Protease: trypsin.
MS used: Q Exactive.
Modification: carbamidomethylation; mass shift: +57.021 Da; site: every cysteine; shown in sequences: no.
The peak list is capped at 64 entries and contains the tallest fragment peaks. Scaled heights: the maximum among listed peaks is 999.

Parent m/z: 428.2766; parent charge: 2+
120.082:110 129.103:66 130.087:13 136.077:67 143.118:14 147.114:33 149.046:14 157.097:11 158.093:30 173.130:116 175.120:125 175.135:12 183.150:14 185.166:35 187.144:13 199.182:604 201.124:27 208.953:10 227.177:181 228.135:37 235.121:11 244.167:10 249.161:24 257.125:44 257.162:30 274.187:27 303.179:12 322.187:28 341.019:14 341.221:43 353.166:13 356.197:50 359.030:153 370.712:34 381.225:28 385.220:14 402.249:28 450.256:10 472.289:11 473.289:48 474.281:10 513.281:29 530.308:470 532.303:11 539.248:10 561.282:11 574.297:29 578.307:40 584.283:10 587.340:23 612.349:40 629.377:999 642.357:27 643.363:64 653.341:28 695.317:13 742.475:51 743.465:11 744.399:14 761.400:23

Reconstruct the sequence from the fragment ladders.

Precursor: m/z 428.2766; charge: 2+; neutral mass: 854.539 Da.

y ions in order from the C-terminus, measured from water plus a proton (19.018):
y1 175.120: +156.102 = R
y2 274.187: +99.067 = V
y3 402.249: +128.062 = Q
y4 473.289: +71.040 = A
y5 530.308: +57.019 = G
y6 629.377: +99.069 = V
From: last y ion; to: whole peptide (MH+); difference: 226.17 = a mass that would fit L/I + L/I

These steps get as far as [226.17 Da]VGAQVR, leaving the gaps open.

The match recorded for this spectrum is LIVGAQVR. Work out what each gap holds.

226.17 Da is LI, whose residues add up to 226.168.
The whole peptide comes to 854.534 Da, against 854.539 measured.

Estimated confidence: 0.99
What each peak is:
internal VG-CO 129.103
internal VG 157.097
y1-NH3 158.093
y1 175.120
a2 199.182
b2 227.177
internal QV 228.135
internal GAQ 257.125
y2-NH3 257.162
y2 274.187
internal IVGA 341.221
internal VGAQ 356.197
y3-NH3 385.220
y3 402.249
y4 473.289
y5-NH3 513.281
y5 530.308
y6-NH3 612.349
y6 629.377